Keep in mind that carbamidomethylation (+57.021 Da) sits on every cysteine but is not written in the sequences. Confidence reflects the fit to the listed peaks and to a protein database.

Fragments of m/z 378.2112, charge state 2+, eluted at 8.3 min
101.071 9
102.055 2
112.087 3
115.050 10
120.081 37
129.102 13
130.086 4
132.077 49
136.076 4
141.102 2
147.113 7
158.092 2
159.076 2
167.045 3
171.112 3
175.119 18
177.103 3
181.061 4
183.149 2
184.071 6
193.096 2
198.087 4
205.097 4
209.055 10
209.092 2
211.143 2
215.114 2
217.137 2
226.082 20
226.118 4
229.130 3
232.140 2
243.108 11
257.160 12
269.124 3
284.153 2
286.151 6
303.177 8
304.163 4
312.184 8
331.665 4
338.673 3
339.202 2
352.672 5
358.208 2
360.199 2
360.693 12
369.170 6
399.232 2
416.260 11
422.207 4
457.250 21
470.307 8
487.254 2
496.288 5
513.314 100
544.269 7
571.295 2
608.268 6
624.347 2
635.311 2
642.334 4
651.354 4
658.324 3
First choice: LGQPQGR 0.90
PTMs: none | Molecular formula: C31H54N12O10 | Share of listed intensity explained: 13% | Cleavages seen: 6 of 6 | Source protein: C2H2-type domain-containing protein (AXG93_700s1090, A0A176WNN3) | Location: 292-298 | Observed mass: 754.408 Da
Fragment ions:
  457.250 y4
  175.119 y1
  101.071 Imm-Q
  642.334 y6
  229.130 y4^2
  112.087 Imm-R-NH3
  171.112 b2
  232.140 y2
  215.114 y2-NH3
  360.199 y3
  158.092 y1-NH3

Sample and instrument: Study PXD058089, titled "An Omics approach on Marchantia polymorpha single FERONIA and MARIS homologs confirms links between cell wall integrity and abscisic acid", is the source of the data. The biological material was derived from Marchantia polymorpha. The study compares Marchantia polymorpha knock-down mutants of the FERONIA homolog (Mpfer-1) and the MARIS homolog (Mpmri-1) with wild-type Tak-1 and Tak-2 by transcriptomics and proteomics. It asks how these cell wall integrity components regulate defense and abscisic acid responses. The sample: run type: fraction series; material: thallus with rhizoids; pooled conditions: Tak-1, Tak-2, Mpfer-1, Mpmri-1; extract: strong cation exchange fractionation; fraction: SCX fraction 5. Cleaved with trypsin. Fragment spectra were generated by HCD and measured on Q Exactive Plus.